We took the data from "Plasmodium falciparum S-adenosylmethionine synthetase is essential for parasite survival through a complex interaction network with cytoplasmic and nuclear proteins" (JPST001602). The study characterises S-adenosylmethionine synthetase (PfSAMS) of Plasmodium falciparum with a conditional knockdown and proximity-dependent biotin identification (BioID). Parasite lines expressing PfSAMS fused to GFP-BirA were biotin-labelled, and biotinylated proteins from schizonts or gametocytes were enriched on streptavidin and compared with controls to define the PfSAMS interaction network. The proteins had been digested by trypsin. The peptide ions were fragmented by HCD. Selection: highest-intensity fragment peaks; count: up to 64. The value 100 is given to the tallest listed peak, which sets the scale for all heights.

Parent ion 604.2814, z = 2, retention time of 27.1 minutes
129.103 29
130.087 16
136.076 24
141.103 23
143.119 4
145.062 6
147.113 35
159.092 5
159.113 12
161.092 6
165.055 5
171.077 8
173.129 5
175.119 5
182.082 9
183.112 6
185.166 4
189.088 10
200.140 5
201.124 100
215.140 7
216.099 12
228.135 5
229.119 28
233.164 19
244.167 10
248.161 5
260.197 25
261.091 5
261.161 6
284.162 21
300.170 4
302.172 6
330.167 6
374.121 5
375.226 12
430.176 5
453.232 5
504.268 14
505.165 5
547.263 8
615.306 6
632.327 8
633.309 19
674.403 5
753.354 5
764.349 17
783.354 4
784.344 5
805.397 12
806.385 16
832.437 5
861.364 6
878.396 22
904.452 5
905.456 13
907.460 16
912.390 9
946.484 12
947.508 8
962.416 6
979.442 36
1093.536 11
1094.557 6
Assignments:
147.113,y1 +K
260.197,y2 +L
375.226,y3 +D
504.268,y4 +E
633.309,y5 +E
764.349,y6 +M
878.396,y7 +N
979.442,y8 +T
229.119,b2 +DL
330.167,b3 +T
129.103,y1-H2O
130.087,y1-NH3
615.306,y5-H2O
861.364,y7-NH3
962.416,y8-NH3
201.124,a2
302.172,a3
215.140,int LT
216.099,int TN
261.091,int ME
374.121,int EED
505.165,int MEED
First choice: DLTNMEEDLK (near certain, 99%)
Molecular formula: C49H82N12O21S
Monoisotopic mass: 1206.5438 Da
Error: +3.7 ppm
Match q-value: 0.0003
Measured neutral mass: 1206.548 Da
Order not fixed by the main ion series: D1-L2